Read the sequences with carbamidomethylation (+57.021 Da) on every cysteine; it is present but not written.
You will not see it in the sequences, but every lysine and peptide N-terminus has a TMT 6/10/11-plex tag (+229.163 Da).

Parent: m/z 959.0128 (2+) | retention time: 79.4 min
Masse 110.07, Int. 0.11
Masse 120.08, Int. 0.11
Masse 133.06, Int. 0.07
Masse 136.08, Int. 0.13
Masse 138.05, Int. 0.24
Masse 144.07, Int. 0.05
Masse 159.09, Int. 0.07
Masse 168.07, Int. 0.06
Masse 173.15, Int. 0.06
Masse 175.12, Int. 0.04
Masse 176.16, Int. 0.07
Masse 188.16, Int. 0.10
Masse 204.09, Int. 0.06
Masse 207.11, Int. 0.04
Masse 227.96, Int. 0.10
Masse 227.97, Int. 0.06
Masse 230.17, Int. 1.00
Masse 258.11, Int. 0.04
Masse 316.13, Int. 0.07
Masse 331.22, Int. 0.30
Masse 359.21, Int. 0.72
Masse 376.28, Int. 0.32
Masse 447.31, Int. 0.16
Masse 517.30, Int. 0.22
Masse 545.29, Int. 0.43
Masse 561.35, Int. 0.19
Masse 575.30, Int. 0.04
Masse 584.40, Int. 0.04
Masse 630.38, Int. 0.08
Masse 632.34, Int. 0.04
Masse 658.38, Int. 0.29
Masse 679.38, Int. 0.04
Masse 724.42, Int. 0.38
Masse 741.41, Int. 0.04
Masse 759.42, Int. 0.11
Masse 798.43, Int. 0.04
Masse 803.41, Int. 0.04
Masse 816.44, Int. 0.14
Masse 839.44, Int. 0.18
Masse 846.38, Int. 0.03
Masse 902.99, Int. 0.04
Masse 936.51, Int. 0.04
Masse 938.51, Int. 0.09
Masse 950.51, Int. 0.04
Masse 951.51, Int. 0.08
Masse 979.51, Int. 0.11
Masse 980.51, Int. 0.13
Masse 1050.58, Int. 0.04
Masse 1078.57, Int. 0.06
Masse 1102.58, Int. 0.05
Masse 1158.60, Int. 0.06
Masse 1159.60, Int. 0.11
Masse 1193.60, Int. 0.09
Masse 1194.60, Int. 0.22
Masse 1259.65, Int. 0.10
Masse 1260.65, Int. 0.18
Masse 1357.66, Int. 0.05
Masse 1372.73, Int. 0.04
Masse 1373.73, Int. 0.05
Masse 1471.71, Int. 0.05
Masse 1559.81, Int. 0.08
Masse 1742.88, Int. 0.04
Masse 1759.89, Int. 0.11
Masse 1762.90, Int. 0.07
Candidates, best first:
  EWLTGYVDYNAK, probability 99%
Molecular formula: C84[13C]8H135N17[15N]2O25
Calculated mass: 1916.0086 Da
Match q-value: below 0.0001
Precursor neutral mass: 1916.011 Da
Order taken from the database: none
Marked peaks: 230.17 [tag ion]; 359.21 [b1]; 545.29 [b2]; 724.42 [y4]; 376.28 [y1]; 331.22 [a1]; 658.38 [b3]; 517.30 [a2]; 561.35 [y3]; 839.44 [y5]; 447.31 [y2]; 816.44 [b5]; 136.08 [immonium Y]; 980.51 [b6 13C]; 979.51 [b6]; 759.42 [b4]; 1259.65 [y9]; 1193.60 [b8]; 938.51 [y6]; 951.51 [a6]; 630.38 [a3]; 159.09 [immonium W]; 1158.60 [y8]; 1078.57 [b7]; 1373.73 [y10 13C]; 741.41 [b4-H2O]; 798.43 [b5-H2O]; 1372.73 [y10]; 1050.58 [a7]

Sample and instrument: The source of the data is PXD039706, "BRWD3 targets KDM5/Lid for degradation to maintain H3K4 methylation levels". Organism: Drosophila melanogaster. Sample details: material: embryos; time: 18-24 h after egg laying; extract: anti-HA immunoprecipitation; mixed conditions: BRWD3-HA IP and Oregon-R control IP, 3 replicates each. Protease: trypsin. Data were collected with HCD fragmentation on Orbitrap Fusion.